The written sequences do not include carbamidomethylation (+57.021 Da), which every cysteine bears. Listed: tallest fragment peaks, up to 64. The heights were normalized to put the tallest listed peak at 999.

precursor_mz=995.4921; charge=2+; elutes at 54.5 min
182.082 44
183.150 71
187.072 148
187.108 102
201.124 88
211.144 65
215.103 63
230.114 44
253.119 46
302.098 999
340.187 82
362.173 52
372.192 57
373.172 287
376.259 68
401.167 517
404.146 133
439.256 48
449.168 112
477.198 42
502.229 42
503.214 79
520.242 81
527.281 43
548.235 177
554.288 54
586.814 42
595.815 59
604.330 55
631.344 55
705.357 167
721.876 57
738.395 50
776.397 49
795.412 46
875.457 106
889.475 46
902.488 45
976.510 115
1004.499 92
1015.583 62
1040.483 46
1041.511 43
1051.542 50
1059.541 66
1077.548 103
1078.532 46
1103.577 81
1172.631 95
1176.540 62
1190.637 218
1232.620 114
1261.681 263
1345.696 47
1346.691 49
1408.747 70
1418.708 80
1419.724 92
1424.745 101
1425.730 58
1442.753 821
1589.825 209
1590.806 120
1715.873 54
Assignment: DADVFPIEVDLAHTTLAY
ID confidence: confident
Mods: none; Elemental formula: C91H136N20O30; Calculated monoisotopic mass: 1988.9731 Da; Backbone bonds with an ion: 13 of 17; Source protein: PRKCA-binding protein (PICK1, Q9NRD5); Species: Homo sapiens; Precursor neutral mass: 1988.970 Da
Peak assignments: 302.098 [b3+], 1442.753 [y13+], 401.167 [b4+], 373.172 [a4+], 1589.825 [y14+], 548.235 [b5+], 705.357 [y6+], 187.072 [b2+], 1232.620 [y11+], 187.108 [internal-DV-CO], 1424.745 [y13-H2O+], 1004.499 [y9+], 340.187 [internal-PIE], 520.242 [a5+], 1103.577 [y10+], 183.150 [internal-PI-CO], 211.144 [internal-PI], 215.103 [internal-DV], 721.876 [y13++], 362.173 [internal-DVF], 1346.691 [y12+ iso1], 776.397 [y7+], 439.256 [internal-PIEV], 1345.696 [y12+], 253.119 [y2+], 889.475 [y8+], 795.412 [y14++], 182.082 [y1+]

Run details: Species of origin: Homo sapiens. Sample conditions: run type: fraction series; material: cell lysate tryptic digest; method: 2D SCX-RP UHPLC-MS/MS, short gradients; fraction: SCX 5 mM salt step. Fragmentation was done with HCD.